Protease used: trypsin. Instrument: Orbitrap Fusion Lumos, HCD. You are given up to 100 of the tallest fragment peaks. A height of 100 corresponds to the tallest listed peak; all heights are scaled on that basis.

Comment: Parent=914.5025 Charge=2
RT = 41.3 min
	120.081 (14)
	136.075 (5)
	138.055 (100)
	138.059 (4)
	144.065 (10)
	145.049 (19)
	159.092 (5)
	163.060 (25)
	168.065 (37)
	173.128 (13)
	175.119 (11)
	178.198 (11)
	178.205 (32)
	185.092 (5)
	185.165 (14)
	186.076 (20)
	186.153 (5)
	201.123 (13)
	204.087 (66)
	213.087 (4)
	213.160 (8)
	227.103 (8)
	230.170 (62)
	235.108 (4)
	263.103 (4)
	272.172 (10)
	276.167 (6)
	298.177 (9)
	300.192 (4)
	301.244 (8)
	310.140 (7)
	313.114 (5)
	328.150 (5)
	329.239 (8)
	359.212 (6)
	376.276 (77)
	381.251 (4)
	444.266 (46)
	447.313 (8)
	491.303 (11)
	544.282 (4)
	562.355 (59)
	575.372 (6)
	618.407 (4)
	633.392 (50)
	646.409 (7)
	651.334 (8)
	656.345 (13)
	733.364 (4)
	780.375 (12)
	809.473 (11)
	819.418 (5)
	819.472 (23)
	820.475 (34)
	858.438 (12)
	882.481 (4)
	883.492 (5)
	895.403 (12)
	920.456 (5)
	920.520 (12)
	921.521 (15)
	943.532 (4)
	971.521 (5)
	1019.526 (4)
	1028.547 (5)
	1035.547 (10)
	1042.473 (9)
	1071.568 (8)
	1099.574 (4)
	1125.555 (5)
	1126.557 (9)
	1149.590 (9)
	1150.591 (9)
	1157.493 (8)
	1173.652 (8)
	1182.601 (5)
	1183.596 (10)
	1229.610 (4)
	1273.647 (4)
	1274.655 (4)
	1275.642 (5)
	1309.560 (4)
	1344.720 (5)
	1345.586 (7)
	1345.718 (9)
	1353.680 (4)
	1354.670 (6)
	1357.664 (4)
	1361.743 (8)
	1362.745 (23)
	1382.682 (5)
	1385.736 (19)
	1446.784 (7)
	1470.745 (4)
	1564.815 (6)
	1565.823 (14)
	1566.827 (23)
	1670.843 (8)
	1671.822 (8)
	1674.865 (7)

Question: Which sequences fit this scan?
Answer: (+229.16)-VDPDYTVYAQAK(+229.16)
Confidence: near certain, 99%

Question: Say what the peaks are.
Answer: y1 (376.276), tag ion (230.170), b2 (444.266), b4 (656.345), y5 (809.473), b1 (329.239), y2 (447.313), a1 (301.244), y4 (646.409), y3 (575.372), imm Y (136.075), b6 (920.456), b7 (1019.526)
Probably mixed in: (+229.16)-ELEEQLGPVAEETR/2 at m/z 914.98, with y1 (175.119), y2 (276.167), b5 (858.438), b6 (971.521), b7 (1028.547), y10 (1099.574), y12 (1357.664), y13 (1470.745)